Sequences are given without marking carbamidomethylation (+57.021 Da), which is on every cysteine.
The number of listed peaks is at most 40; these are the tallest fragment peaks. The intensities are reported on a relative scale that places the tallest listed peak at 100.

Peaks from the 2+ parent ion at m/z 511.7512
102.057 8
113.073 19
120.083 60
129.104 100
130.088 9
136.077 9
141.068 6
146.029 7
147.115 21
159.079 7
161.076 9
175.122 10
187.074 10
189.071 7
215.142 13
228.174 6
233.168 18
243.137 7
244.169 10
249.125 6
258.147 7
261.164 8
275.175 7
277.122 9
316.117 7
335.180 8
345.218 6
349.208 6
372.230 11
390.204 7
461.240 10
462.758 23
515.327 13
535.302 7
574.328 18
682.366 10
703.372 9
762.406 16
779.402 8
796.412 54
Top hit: GDFELADQK (confidence 99%)
Modified residues: none
Mass error: +15.8 ppm
Intensity explained: 43%
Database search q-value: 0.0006
Observed mass: 1021.488 Da
Order taken from the database: G1-F3
Identified fragments: y1 147.115; y2 275.175; y3 390.204; y4 461.240; y5 574.328; y6 703.372; y1-H2O 129.104; y1-NH3 130.088; y2-NH3 258.147; immonium E 102.057; immonium F 120.083

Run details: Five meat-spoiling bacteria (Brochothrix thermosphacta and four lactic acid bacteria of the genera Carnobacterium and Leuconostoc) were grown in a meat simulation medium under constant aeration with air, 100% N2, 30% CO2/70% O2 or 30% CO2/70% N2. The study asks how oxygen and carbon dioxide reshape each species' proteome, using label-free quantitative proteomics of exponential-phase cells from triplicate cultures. Enzyme used for proteolysis: trypsin. Acquisition details: instrument Q Exactive HF-X, fragmentation HCD.